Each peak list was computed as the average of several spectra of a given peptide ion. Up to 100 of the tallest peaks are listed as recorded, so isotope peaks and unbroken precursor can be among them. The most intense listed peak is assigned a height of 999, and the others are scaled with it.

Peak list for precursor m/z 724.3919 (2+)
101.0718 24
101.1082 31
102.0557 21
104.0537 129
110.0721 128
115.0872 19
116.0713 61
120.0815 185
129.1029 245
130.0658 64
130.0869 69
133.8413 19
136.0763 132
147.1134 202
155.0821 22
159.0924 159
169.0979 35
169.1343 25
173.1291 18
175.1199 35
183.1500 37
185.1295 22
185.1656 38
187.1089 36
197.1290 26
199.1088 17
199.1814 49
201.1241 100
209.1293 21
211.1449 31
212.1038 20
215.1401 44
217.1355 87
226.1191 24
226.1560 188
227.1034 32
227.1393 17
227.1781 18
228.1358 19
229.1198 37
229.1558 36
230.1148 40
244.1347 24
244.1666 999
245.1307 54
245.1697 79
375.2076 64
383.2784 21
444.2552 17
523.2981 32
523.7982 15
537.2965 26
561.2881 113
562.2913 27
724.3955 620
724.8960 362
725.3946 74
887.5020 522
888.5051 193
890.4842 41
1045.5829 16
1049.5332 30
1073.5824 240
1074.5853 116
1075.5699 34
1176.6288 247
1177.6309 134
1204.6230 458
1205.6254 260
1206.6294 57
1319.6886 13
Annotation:
mz,ion
147.1134,y1
244.1666,y2
375.2076,y3
561.2881,y4
227.1781,b2
383.2784,b3
887.5020,b7
444.2552,b7++
1073.5824,b8
537.2965,b8++
1204.6230,b9
129.1029,y1-H2O
130.0869,y1-NH3
226.1560,y2-H2O
227.1393,y2-NH3
199.1814,a2
1045.5829,a8
1176.6288,a9
724.3955,parent++
201.1241,int(LD-CO)
229.1198,int(LD)
101.1082,K immonium
102.0557,E immonium
104.0537,M immonium
120.0815,F immonium
159.0924,W immonium
245.1697,y2 isotope
562.2913,y4 isotope
724.8960,parent++ isotope
725.3946,parent++ 2nd isotope
888.5051,b7 isotope
1074.5853,b8 isotope
1177.6309,a9 isotope
1205.6254,b9 isotope
1206.6294,b9 2nd isotope
Likeliest peptide: LLREFLDWMPK
Conf.: 0.99
Mods: none
Formula: C69H106N16O16S
Monoisotopic mass: 1446.7693 Da
Intensity explained: 82%
Bonds covered: 6 of 10

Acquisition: The sample analysed here came from Escherichia coli. Which fragmentation method? HCD.